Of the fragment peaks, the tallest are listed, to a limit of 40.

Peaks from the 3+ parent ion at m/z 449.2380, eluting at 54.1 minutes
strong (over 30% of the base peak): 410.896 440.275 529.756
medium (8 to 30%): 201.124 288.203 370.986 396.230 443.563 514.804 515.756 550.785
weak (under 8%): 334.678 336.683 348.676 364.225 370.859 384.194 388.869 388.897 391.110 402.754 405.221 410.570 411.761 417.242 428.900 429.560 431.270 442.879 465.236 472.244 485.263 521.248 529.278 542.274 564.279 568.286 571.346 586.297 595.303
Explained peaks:
y2+ +LR	288.203
y3+ +E	417.242
y9+++	410.896
b5++	336.683
b7++ +QE	465.236
b8++ +E	529.756
b9++ +L	586.297
y7-NH3++	485.263
y8-NH3++	550.785
a2+	201.124
precursor-NH3+++	443.563
Peptide: DLMRRQEELR 90%
Formula: C54H96N20O18S
Calculated monoisotopic mass: 1344.6932 Da
Mass error: -0.8 ppm
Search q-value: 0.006

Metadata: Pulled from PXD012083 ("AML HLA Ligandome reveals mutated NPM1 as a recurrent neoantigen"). Species sampled: Homo sapiens. Measurement was carried out with no protease digestion. Fragmentation type: CID.